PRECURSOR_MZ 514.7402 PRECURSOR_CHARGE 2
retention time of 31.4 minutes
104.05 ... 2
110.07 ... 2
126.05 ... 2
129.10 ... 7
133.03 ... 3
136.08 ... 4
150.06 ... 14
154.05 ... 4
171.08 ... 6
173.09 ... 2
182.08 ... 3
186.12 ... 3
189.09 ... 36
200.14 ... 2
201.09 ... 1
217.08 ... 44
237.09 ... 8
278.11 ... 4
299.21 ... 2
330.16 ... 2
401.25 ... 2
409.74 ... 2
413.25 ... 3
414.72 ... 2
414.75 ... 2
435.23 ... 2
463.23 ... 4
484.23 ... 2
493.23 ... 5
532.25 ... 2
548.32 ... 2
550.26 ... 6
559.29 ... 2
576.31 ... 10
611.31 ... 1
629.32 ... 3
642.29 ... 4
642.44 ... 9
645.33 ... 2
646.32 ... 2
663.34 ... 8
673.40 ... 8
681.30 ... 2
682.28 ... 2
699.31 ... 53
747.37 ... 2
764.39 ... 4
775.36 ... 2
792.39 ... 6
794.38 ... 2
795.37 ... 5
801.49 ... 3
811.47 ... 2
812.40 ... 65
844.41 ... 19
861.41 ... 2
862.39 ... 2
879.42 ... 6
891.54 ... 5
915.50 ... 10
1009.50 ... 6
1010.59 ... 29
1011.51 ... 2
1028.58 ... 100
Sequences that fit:
1. SEIGKNYSM, probability 0.99
PTMs: none | Elemental formula: C43H69N11O16S | Theoretical neutral mass: 1027.4644 Da | Mass error: +1.4 ppm | Matched intensity: 51% | Bond coverage: 6 of 8 | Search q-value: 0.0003 | Protein match: E3 SUMO-protein ligase PIAS2 (PIAS2, O75928) | Organism: Homo sapiens | Neutral mass: 1027.466 Da
Marked peaks:
  150.06 y(1)
  237.09 y(2)
  642.29 y(5)
  699.31 y(6)
  812.40 y(7)
  217.08 b(2)
  330.16 b(3)
  629.32 b(6)
  792.39 b(7)
  879.42 b(8)
  681.30 y(6)-H2O
  682.28 y(6)-NH3
  794.38 y(7)-H2O
  795.37 y(7)-NH3
  611.31 b(6)-H2O
  775.36 b(7)-NH3
  861.41 b(8)-H2O
  862.39 b(8)-NH3
  189.09 a(2)
  764.39 a(7)
  186.12 int(GK)
  278.11 int(NY)
  299.21 int(IGK)
  413.25 int(IGKN)
  463.23 int(GKNY)
  104.05 imm(M)
  136.08 imm(Y)

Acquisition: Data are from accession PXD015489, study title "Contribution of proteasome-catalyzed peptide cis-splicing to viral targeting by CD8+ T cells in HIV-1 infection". The biological source of the sample is Homo sapiens. The sample: strain: C8166; material: T cell line cells; treatment: HIV-1 IIIB infection; extract: HLA class I-bound peptides (W6/32 immunoprecipitation). The peptides were analyzed without enzymatic digestion. The mass spectrometer was Orbitrap Fusion Lumos.